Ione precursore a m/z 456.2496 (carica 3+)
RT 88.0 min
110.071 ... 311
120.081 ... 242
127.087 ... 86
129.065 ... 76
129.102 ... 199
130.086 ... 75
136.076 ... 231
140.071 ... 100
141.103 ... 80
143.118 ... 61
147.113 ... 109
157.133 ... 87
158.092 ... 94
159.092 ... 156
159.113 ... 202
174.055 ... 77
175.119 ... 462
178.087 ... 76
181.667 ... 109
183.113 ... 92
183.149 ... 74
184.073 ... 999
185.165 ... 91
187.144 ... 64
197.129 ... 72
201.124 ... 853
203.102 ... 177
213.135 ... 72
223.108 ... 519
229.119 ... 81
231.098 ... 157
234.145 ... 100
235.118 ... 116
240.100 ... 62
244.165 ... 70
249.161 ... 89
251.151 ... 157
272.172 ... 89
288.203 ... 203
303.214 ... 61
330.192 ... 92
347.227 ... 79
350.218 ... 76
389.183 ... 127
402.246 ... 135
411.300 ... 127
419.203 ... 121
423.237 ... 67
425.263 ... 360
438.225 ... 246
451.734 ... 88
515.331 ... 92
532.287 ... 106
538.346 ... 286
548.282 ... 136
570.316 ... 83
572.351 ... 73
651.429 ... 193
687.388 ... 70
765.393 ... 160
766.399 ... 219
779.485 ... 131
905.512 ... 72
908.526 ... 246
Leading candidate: DLTEEQLIHLR (confidence 99%)
Mods: none | Chemical formula: C59H99N17O20 | Monoisotopic mass: 1365.7252 Da | Share of listed intensity explained: 32% | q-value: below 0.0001 | Source protein: Small ribosomal subunit protein uS13 (rpsM, P9WH61) | Location: 47-57 | Organism: Mycobacterium tuberculosis | Residues whose order the peaks leave open: D1-L2, T3-E4
Interpreted peaks:
110.071 ... 311 [imm H]
120.081 ... 242 [none]
127.087 ... 86 [none]
129.065 ... 76 [none]
129.102 ... 199 [none]
130.086 ... 75 [none]
136.076 ... 231 [none]
140.071 ... 100 [none]
141.103 ... 80 [none]
143.118 ... 61 [none]
147.113 ... 109 [none]
157.133 ... 87 [none]
158.092 ... 94 [y1-NH3]
159.092 ... 156 [none]
159.113 ... 202 [none]
174.055 ... 77 [none]
175.119 ... 462 [y1]
178.087 ... 76 [none]
181.667 ... 109 [none]
183.113 ... 92 [none]
183.149 ... 74 [none]
184.073 ... 999 [none]
185.165 ... 91 [none]
187.144 ... 64 [none]
197.129 ... 72 [none]
201.124 ... 853 [a2]
203.102 ... 177 [none]
213.135 ... 72 [y3^2]
223.108 ... 519 [none]
229.119 ... 81 [b2]
231.098 ... 157 [none]
234.145 ... 100 [none]
235.118 ... 116 [none]
240.100 ... 62 [none]
244.165 ... 70 [none]
249.161 ... 89 [none]
251.151 ... 157 [none]
272.172 ... 89 [none]
288.203 ... 203 [y2]
303.214 ... 61 [none]
330.192 ... 92 [none]
347.227 ... 79 [none]
350.218 ... 76 [none]
389.183 ... 127 [none]
402.246 ... 135 [none]
411.300 ... 127 [none]
419.203 ... 121 [none]
423.237 ... 67 [none]
425.263 ... 360 [y3]
438.225 ... 246 [none]
451.734 ... 88 [none]
515.331 ... 92 [none]
532.287 ... 106 [none]
538.346 ... 286 [y4]
548.282 ... 136 [none]
570.316 ... 83 [none]
572.351 ... 73 [none]
651.429 ... 193 [y5]
687.388 ... 70 [none]
765.393 ... 160 [none]
766.399 ... 219 [none]
779.485 ... 131 [y6]
905.512 ... 72 [none]
908.526 ... 246 [y7]

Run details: Taxonomy: Mycobacterium tuberculosis H37Rv. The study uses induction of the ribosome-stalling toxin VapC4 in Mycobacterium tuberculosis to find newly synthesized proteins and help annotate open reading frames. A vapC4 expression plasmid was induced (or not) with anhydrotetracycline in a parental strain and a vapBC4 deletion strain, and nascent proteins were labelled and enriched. Peptides were produced with trypsin as the protease. Data acquired on Orbitrap Eclipse.